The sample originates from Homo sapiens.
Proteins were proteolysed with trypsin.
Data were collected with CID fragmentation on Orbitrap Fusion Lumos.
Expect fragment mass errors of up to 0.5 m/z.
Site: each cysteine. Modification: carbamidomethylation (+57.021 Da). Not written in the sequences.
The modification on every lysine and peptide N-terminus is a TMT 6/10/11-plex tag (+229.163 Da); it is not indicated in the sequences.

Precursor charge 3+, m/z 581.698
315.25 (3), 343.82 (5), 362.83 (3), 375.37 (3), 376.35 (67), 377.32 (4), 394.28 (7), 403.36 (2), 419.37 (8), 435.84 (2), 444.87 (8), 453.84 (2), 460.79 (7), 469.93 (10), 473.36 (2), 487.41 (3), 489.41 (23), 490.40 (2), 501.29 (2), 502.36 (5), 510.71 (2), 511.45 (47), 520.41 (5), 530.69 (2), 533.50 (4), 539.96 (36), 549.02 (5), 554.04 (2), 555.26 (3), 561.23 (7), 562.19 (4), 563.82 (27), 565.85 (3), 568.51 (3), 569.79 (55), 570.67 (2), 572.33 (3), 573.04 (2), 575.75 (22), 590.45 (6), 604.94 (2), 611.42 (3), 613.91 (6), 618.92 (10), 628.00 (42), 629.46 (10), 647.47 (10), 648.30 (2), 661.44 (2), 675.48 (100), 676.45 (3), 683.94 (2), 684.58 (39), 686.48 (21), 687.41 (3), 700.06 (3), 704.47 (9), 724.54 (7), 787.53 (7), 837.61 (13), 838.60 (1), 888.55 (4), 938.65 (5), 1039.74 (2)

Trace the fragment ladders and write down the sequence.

Precursor m/z 581.698, charge 3+, neutral mass 1742.072 Da.

The y series goes from the C-terminus, and its starting value is water plus a proton (19.018):
y1 376.35: +357.33 = K(+229.16)
y2 489.41: +113.06 = L/I
y3 590.45: +101.04 = T
y4 647.47: +57.02 = G
y5 704.47: +57.00 = G
Last y ion to MH+: 1038.61 = residues not identified by this step

Beginning at a proton (1.007), read the b ions from the N-terminus:
b? 611.42: +610.41 = residues not identified by this step
b? 724.54: +113.12 = L/I
b? 837.61: +113.07 = L/I
b? 938.65: +101.04 = T
b? 1039.74: +101.09 = T

So far the sequence reads [gap 610.41]LLTTGGTLK, with masses in place of the unread parts. L stands for leucine or isoleucine, which have the same mass.

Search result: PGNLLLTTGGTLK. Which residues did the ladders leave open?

[TMT6plex]-PGNL weighs 610.364, for the gap of 610.41.
The peptide's calculated mass is 1742.071 Da.

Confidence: 0.99
Fragment assignments:
y1	376.35
y1 13C	377.32
y6^2+	403.36
b6^2+	419.37
y7-H2O^2+	444.87
b7^2+	469.93
y2	489.41
y2 13C	490.40
b8-H2O^2+	511.45
b8^2+	520.41
b9-H2O^2+	539.96
b9^2+	549.02
p-H2O^3+	575.75
y3	590.45
b4	611.42
b11-H2O^2+	618.92
b11^2+	628.00
y4-H2O	629.46
y4	647.47
y4 13C	648.30
b12-H2O^2+	675.48
b12^2+	684.58
y5-H2O	686.48
y5-H2O 13C	687.41
y5	704.47
b5	724.54
y6-H2O	787.53
b6	837.61
b6 13C	838.60
y7-H2O	888.55
b7	938.65
b8	1039.74